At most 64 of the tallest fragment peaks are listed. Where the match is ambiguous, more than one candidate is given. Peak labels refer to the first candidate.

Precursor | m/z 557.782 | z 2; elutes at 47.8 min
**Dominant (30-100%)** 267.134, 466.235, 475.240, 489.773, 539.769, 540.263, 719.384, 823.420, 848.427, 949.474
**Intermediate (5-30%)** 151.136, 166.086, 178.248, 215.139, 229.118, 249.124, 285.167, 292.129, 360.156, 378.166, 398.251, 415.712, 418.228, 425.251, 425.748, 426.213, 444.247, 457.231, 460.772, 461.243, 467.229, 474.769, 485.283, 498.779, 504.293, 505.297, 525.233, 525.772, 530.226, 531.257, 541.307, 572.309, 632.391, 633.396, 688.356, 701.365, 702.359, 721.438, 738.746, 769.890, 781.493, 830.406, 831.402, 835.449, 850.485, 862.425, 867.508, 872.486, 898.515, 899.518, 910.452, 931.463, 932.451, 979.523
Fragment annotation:
ion	m/z
y(1)	166.086
y(2)	267.134
b(2)	285.167
b(3)	398.251
b(4)	485.283
b(6)	719.384
b(7)	848.427
b(8)	949.474
b(8)^2	475.240
y(2)-H2O	249.124
y(3)-H2O	378.166
y(4)-H2O	525.233
b(6)-NH3	702.359
b(7)-NH3	831.402
b(7)-H2O^2	415.712
b(8)-H2O	931.463
b(8)-NH3	932.451
b(8)-H2O^2	466.235
Possible identities:
1) QRISSFETF (99%)
PTMs: none; Formula: C50H75N13O16; Calculated mass: 1113.5455 Da; Intensity explained: 41%; Source protein: Pro-interleukin-16 (IL16, Q14005); Position in protein: 841-849; Protein's organism: Homo sapiens

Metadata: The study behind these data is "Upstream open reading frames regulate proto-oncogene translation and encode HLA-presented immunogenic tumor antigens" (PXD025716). Organism: Homo sapiens. Recorded for this sample: material: CD34-enriched hematopoietic progenitor cells from mobilized blood; clinical group: benign (no hematological malignancy); extract: HLA class I peptides (W6/32 immunoaffinity); method: nano-LC-MS/MS, Orbitrap Fusion Lumos, CID, positive. A protease was not used on the sample before the peptides were measured. How were the ions fragmented? By CID.